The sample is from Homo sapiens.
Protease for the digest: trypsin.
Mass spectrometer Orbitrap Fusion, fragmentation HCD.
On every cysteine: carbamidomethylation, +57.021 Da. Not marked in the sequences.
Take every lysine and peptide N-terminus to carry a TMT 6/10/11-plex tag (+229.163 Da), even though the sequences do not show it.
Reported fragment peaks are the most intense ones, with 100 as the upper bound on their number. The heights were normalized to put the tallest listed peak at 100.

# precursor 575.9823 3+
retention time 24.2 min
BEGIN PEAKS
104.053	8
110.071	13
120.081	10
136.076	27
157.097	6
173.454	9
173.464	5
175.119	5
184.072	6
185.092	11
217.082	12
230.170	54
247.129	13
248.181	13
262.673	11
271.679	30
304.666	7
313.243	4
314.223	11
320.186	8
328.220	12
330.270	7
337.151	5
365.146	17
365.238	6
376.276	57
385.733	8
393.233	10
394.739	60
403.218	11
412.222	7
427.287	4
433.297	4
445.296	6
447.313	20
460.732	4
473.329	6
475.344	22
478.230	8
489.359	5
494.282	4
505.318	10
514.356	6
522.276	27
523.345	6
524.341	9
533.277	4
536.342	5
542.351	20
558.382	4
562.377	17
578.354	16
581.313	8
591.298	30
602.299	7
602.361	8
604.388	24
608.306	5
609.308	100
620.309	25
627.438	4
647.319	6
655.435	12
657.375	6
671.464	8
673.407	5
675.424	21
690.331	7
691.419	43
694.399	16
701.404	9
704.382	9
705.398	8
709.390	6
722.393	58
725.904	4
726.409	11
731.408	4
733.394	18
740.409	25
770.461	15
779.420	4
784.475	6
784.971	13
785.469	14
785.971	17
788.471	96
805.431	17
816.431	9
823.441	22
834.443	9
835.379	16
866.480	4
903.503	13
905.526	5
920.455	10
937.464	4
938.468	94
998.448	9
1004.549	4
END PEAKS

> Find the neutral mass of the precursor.
1724.925 Da, the result of (m/z minus 1.00728) times 3.

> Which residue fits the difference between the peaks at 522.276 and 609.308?
Observed difference: 87.032. Matching residue: serine (S). Residue mass: 87.032.

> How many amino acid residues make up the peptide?
11 residues.

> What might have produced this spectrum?
- YESLTDPSKLD 0.99

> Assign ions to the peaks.
m/z 136.076: immonium Y
m/z 157.097: PS-CO internal
m/z 185.092: PS internal
m/z 217.082: ES internal
m/z 230.170: whole tag
m/z 247.129: y2
m/z 365.238: a1
m/z 385.733: y5-H2O++
m/z 393.233: b1
m/z 394.739: y5++
m/z 427.287: SK-H2O internal
m/z 445.296: SK internal
m/z 494.282: a2
m/z 522.276: b2
m/z 524.341: PSK-H2O internal
m/z 542.351: PSK internal
m/z 558.382: SKL internal
m/z 581.313: a3
m/z 591.298: b3-H2O
m/z 604.388: y3
m/z 609.308: b3
m/z 655.435: PSKL internal
m/z 657.375: DPSK internal
m/z 673.407: y4-H2O
m/z 691.419: y4
m/z 694.399: a4
m/z 704.382: b4-H2O
m/z 722.393: b4
m/z 731.408: b9-H2O++
m/z 740.409: b9++
m/z 770.461: y5-H2O
m/z 788.471: y5
m/z 805.431: b5-H2O
m/z 823.441: b5
m/z 903.503: y6
m/z 920.455: b6-H2O
m/z 938.468: b6
m/z 1004.549: y7

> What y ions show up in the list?
y2, y3, y4, y5, y6 and y7.